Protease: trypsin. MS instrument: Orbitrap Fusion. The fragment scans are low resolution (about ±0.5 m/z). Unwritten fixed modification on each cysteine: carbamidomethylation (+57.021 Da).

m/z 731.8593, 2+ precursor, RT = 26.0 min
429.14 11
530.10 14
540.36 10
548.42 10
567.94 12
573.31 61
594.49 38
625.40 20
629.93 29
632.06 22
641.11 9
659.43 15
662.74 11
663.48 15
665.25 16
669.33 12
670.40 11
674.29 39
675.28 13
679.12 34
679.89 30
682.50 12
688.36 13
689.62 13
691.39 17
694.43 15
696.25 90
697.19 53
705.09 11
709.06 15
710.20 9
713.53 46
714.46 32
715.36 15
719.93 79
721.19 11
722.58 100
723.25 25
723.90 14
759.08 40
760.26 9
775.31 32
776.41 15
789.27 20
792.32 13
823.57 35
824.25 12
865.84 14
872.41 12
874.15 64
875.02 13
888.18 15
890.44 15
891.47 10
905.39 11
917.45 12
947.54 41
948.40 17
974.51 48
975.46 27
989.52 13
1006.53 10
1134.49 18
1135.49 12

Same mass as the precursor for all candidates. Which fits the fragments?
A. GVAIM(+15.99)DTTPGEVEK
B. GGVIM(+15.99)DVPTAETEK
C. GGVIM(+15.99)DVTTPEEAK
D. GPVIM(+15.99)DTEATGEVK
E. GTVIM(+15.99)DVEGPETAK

C

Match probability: 0.99
Fragment annotation: [(573.31, "y5"), (625.40, "y11(2+)"), (674.29, "y6"), (675.28, "y6+i"), (688.36, "b7"), (722.58, "p-H2O(2+)"), (775.31, "y7"), (776.41, "y7+i"), (789.27, "b8"), (872.41, "b9-H2O"), (874.15, "y8"), (875.02, "y8+i"), (890.44, "b9"), (891.47, "b9+i"), (989.52, "y9")]